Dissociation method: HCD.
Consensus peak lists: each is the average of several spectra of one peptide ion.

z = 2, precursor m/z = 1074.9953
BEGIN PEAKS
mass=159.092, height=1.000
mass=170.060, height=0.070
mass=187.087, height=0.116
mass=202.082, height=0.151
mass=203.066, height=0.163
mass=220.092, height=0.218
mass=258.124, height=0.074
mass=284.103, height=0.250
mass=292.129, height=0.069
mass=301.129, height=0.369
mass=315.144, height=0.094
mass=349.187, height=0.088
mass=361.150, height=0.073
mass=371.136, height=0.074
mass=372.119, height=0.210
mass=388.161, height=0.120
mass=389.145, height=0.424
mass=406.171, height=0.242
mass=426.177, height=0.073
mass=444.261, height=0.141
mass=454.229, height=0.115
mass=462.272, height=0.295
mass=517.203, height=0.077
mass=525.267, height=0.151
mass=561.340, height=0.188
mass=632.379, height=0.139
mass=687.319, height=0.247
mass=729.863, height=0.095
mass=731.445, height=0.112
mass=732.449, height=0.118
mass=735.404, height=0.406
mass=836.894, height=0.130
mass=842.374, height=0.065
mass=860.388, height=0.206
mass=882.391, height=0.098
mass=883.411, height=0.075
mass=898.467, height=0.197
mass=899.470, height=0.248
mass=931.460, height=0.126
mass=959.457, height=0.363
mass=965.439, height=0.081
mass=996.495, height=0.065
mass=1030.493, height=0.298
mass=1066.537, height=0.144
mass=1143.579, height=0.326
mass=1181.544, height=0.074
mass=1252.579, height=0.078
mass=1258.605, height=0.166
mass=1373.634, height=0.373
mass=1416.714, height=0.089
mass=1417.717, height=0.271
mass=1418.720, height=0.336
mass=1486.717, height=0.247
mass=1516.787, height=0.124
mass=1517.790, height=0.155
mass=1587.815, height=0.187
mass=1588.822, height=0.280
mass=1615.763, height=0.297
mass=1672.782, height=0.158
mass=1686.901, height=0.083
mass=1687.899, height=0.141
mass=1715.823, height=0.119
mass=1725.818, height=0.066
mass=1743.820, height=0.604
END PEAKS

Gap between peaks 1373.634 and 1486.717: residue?
The residue matching the gap of 113.083 is leucine or isoleucine (L/I), residue mass 113.084.

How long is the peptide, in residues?
The peptide has 21 residues.

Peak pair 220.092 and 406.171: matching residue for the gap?
Difference 186.079, in line with tryptophan (W) (residue mass 186.079).

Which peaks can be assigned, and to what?
mz,ion
220.092,y2
406.171,y3
292.129,b3
860.388,b9
959.457,b10
1030.493,b11
1143.579,b12
1258.605,b13
1373.634,b14
687.319,b14^2
1486.717,b15
1615.763,b16
1672.782,b17
836.894,b17^2
1743.820,b18
202.082,y2-H2O
203.066,y2-NH3
388.161,y3-H2O
389.145,y3-NH3
517.203,y5-NH3
187.087,b2-H2O
361.150,b4-H2O
842.374,b9-H2O
1725.818,b18-H2O
931.460,a10
1715.823,a18
258.124,int. AW
301.129,int. WN
315.144,int. GAW
159.092,imm. W

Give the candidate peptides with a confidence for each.
1. FGSSISGSHVAIDDIEGAWNS (almost certain)

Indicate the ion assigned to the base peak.
The peak at m/z 159.092 is assigned to imm. W, which represents the immonium ion of tryptophan.

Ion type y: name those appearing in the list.
y2 and y3.

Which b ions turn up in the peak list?
b3, b9, b10, b11, b12, b13, b14, b15, b16, b17 and b18.